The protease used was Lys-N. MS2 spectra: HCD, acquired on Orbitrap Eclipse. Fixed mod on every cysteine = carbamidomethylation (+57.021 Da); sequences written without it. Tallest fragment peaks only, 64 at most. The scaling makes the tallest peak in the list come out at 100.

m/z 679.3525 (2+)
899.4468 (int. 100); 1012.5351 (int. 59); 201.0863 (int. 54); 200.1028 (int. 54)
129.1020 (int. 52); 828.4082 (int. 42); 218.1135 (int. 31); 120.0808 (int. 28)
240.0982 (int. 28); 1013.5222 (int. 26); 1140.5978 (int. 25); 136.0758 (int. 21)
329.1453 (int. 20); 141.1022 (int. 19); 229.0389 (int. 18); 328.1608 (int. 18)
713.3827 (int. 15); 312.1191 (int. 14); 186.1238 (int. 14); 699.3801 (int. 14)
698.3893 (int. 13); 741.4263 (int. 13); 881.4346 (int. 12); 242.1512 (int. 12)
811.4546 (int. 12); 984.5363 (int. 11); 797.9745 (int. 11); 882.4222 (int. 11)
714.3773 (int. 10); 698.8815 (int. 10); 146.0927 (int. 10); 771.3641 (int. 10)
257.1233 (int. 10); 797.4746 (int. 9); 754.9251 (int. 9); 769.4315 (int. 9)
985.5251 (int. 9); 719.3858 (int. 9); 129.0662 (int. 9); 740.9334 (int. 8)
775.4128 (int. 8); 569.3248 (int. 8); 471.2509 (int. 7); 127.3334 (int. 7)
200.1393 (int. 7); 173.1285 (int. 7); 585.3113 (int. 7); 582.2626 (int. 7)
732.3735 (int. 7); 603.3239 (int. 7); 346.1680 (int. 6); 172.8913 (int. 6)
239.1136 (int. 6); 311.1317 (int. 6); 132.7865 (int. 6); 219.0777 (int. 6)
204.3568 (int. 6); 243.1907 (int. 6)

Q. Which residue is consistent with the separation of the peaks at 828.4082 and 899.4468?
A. gap=71.0386; residue=alanine (A); residue mass=71.0371

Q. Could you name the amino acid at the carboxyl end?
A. It is alanine (A).

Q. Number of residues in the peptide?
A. Number of residues: 12.

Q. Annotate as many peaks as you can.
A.
ion	m/z
y2+ +QA	218.1135
y3+ +Q	346.1680
b4+	471.2509
b6+ +LE	713.3827
b7+ +D	828.4082
b8+ +A	899.4468
b9+ +L	1012.5351
b10+ +Q	1140.5978
y2-H2O+	200.1028
y2-NH3+	201.0863
y3-H2O+	328.1608
y3-NH3+	329.1453
b8-H2O+	881.4346
b8-NH3+	882.4222
a9+	984.5363

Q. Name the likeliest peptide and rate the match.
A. KLNDLEDALQQA 99%

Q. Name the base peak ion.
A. The signal at m/z 899.4468 corresponds to b8+, namely the first 8 residues (KLNDLEDA), charge 1+.

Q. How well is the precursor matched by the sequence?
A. We calculate m/z 679.3515, so the error is +1.4 ppm.